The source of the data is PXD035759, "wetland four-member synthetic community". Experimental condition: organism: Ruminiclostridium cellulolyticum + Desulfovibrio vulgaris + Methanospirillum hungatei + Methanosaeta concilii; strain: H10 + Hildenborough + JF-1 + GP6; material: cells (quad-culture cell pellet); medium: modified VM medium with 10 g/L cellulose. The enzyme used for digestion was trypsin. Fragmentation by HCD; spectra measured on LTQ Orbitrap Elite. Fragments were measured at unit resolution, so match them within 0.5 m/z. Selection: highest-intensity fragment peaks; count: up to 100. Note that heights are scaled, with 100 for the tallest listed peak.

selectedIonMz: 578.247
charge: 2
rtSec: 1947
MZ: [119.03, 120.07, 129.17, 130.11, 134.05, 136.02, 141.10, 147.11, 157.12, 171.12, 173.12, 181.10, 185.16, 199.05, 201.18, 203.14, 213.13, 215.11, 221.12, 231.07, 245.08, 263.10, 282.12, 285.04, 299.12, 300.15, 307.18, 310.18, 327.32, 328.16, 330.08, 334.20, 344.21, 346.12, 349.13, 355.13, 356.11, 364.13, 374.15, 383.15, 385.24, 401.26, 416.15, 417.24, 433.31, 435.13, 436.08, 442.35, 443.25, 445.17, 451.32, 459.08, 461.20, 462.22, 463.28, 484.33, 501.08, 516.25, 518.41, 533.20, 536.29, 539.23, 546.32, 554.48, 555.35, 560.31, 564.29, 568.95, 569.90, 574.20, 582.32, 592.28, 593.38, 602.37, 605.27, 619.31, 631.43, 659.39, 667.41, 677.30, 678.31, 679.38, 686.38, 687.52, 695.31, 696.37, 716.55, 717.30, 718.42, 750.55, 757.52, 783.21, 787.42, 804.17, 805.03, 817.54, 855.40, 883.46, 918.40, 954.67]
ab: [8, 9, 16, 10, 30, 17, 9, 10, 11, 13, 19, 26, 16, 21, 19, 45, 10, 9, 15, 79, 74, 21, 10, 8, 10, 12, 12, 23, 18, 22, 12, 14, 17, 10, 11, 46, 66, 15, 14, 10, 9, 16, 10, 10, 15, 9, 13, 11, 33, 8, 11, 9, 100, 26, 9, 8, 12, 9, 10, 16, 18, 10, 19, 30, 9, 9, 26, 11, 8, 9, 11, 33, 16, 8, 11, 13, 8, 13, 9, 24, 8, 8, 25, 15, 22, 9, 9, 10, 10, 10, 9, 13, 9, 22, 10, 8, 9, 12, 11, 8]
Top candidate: TEIGYMPTED 99%
Modifications: none; Bonds covered: 8 of 9; Measured neutral mass: 1154.479 Da; Peptide ends: one end was not made by the enzyme; Residues the ladder does not order: T1-E2
Peak identities:
134.05	y(1)
136.02	Imm-Y
203.14	a(2)
213.13	b(2)-H2O
231.07	b(2)
245.08	y(2)-H2O
263.10	y(2)
344.21	b(3)
346.12	y(3)-H2O
364.13	y(3)
383.15	b(4)-H2O
401.26	b(4)
461.20	y(4)
462.22	y(4) isotope
564.29	b(5)
574.20	y(5)-H2O
592.28	y(5)
593.38	y(5) isotope
677.30	b(6)-H2O
695.31	b(6)
696.37	b(6) isotope